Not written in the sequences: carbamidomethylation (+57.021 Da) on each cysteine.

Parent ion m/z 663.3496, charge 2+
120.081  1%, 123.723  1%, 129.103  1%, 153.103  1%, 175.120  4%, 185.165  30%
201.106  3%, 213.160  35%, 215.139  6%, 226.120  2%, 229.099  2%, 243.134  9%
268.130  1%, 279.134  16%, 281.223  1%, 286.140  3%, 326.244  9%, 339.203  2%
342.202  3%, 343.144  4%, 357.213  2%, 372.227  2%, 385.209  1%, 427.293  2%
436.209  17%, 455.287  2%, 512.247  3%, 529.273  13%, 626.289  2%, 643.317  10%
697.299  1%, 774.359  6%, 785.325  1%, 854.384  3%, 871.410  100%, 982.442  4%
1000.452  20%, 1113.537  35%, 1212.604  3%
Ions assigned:
175.120 y1
529.273 y4
643.317 y5
774.359 y6
871.410 y7
436.209 y7^2+
1000.452 y8
1113.537 y9
1212.604 y10
213.160 b2
326.244 b3
455.287 b4
512.247 y4-NH3
626.289 y5-NH3
854.384 y7-NH3
982.442 y8-H2O
185.165 a2
427.293 a4
201.106 int(PM-CO)
215.139 int(LE-CO)
226.120 int(PQ)
229.099 int(PM)
243.134 int(LE)
342.202 int(VLE)
343.144 int(PMN)
697.299 int(PMNPQE)
Match: IVLEPMNPQER (prob. 99%)
PTMs: none | Formula: C57H96N16O18S | Monoisotopic mass: 1324.6809 Da | Precursor error: +2.8 ppm | Share of listed intensity explained: 90% | Bond coverage: 8 of 10 | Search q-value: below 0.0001 | Residues the ladder does not order: P8-E10

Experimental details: The sample was obtained from Moorella thermoacetica ATCC 39073. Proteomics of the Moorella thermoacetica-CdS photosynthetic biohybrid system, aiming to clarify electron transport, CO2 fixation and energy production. The sample: strain: ATCC 39073. Cleavage enzyme: trypsin. Note that the data were acquired on Orbitrap Fusion Lumos with HCD fragmentation.